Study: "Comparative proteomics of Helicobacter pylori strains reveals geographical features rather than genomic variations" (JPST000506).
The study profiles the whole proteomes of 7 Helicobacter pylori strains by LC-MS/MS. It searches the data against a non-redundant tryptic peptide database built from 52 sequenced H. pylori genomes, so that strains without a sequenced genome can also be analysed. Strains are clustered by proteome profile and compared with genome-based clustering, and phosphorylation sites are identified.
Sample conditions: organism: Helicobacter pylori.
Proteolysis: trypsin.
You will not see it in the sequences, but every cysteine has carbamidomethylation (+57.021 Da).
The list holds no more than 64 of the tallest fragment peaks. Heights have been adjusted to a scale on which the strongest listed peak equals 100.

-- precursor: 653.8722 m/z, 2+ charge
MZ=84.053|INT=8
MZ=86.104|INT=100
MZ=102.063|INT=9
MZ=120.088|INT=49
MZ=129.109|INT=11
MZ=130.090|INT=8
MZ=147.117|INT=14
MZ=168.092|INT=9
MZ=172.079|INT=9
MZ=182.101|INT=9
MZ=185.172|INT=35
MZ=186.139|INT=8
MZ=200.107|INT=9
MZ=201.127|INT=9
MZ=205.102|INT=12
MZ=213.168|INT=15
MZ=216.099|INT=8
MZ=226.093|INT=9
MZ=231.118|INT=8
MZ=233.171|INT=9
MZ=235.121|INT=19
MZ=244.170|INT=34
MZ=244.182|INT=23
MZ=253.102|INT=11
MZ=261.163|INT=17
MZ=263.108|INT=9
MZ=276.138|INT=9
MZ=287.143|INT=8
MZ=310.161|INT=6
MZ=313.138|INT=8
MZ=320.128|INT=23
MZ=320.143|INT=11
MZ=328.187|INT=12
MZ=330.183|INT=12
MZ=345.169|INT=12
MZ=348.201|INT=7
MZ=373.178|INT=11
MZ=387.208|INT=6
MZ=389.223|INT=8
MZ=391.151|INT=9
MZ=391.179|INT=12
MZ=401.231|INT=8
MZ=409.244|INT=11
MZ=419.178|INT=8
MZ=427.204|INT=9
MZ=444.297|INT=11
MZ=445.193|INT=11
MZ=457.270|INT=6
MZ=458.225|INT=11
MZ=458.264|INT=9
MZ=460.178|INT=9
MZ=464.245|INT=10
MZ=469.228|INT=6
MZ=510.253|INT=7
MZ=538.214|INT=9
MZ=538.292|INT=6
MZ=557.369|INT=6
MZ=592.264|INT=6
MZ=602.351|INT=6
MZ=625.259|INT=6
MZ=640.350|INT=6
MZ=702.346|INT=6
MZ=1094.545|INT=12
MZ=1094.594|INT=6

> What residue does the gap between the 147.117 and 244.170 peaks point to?
The observed gap, 97.053, agrees with the residue mass of proline (P), 97.053.

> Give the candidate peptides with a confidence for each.
IVDFGAFLSLPK (almost certain)

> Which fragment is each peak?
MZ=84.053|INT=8 ?
MZ=86.104|INT=100 ?
MZ=102.063|INT=9 ?
MZ=120.088|INT=49 ?
MZ=129.109|INT=11 ?
MZ=130.090|INT=8 y1-NH3+
MZ=147.117|INT=14 y1+
MZ=168.092|INT=9 ?
MZ=172.079|INT=9 ?
MZ=182.101|INT=9 ?
MZ=185.172|INT=35 a2+
MZ=186.139|INT=8 ?
MZ=200.107|INT=9 ?
MZ=201.127|INT=9 ?
MZ=205.102|INT=12 ?
MZ=213.168|INT=15 b2+
MZ=216.099|INT=8 ?
MZ=226.093|INT=9 ?
MZ=231.118|INT=8 ?
MZ=233.171|INT=9 ?
MZ=235.121|INT=19 ?
MZ=244.170|INT=34 y2+
MZ=244.182|INT=23 ?
MZ=253.102|INT=11 ?
MZ=261.163|INT=17 ?
MZ=263.108|INT=9 ?
MZ=276.138|INT=9 ?
MZ=287.143|INT=8 ?
MZ=310.161|INT=6 ?
MZ=313.138|INT=8 ?
MZ=320.128|INT=23 ?
MZ=320.143|INT=11 ?
MZ=328.187|INT=12 b3+
MZ=330.183|INT=12 ?
MZ=345.169|INT=12 ?
MZ=348.201|INT=7 ?
MZ=373.178|INT=11 ?
MZ=387.208|INT=6 ?
MZ=389.223|INT=8 ?
MZ=391.151|INT=9 ?
MZ=391.179|INT=12 ?
MZ=401.231|INT=8 ?
MZ=409.244|INT=11 ?
MZ=419.178|INT=8 ?
MZ=427.204|INT=9 ?
MZ=444.297|INT=11 y4+
MZ=445.193|INT=11 ?
MZ=457.270|INT=6 b4-H2O+
MZ=458.225|INT=11 ?
MZ=458.264|INT=9 ?
MZ=460.178|INT=9 ?
MZ=464.245|INT=10 ?
MZ=469.228|INT=6 ?
MZ=510.253|INT=7 ?
MZ=538.214|INT=9 ?
MZ=538.292|INT=6 ?
MZ=557.369|INT=6 y5+
MZ=592.264|INT=6 ?
MZ=602.351|INT=6 ?
MZ=625.259|INT=6 ?
MZ=640.350|INT=6 ?
MZ=702.346|INT=6 ?
MZ=1094.545|INT=12 ?
MZ=1094.594|INT=6 y10+

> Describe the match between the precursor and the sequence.
Expected m/z 653.8739; deviation -2.6 ppm.